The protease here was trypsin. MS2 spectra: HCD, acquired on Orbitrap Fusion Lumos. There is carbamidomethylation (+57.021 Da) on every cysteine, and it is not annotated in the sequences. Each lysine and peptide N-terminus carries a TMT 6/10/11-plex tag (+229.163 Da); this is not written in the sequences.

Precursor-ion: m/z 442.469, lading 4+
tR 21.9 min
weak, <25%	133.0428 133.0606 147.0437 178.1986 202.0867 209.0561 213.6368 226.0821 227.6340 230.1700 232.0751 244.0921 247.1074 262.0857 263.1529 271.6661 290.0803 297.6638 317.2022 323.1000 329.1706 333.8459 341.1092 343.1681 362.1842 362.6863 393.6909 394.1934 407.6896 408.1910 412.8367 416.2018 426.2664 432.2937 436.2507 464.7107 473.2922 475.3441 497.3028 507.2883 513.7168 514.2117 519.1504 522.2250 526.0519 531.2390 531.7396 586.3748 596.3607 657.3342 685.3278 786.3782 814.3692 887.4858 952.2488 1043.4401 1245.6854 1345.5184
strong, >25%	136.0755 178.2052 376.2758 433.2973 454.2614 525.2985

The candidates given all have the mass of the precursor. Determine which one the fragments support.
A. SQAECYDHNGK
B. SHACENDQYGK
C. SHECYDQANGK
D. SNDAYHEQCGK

Option B, SHACENDQYGK. Matching the b and y ions to the spectrum gives 3 for A, 15 for B, 5 for C and 3 for D.

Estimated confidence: very strong, 99%
Assigned peaks: y1 (376.28), y2 (433.30), y3 (596.36), b1 (317.20), b2 (454.26), b2^2+ (227.63), b3 (525.30), b3^2+ (263.15), b4 (685.33), b4^2+ (343.17), b5 (814.37), b5^2+ (407.69), b6^2+ (464.71), b7 (1043.44), b7^2+ (522.23), b2-H2O (436.25), b3-H2O (507.29), a2 (426.27), a3 (497.30), a4 (657.33), a5 (786.38), int(EN-H2O) (226.08), int(AC) (232.08), int(EN) (244.09), int(CE-CO) (262.09), int(CE) (290.08), int(CEND) (519.15), Imm-C(cam) (133.04), Imm-Y (136.08), whole tag (230.17)